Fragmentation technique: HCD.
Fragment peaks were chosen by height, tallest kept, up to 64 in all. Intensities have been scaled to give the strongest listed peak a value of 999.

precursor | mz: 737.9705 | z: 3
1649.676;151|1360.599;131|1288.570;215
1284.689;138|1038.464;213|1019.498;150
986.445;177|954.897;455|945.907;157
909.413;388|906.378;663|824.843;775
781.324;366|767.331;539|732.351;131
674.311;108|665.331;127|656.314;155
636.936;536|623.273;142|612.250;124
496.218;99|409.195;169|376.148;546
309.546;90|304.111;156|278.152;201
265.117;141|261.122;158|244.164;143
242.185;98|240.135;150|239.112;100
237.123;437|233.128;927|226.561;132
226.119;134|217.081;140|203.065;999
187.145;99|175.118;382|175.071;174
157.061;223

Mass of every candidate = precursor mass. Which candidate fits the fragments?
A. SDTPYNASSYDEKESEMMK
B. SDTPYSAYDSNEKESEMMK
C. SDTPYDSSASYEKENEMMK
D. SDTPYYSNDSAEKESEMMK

Answer: C
Totals of matched b and y ions: 7 for A, 8 for B, 12 for C and 7 for D.

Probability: 99%
Fragment assignments:
- 278.152: y2
- 409.195: y3
- 781.324: y6
- 909.413: y7
- 1038.464: y8
- 1288.570: y10
- 767.331: y13^2+
- 824.843: y14^2+
- 906.378: y15^2+
- 954.897: y16^2+
- 636.936: y16^3+
- 203.065: b2
- 304.111: b3
- 261.122: y2-NH3
- 945.907: y16-H2O^2+
- 175.071: a2
- 217.081: internal DT
- 376.148: internal PYD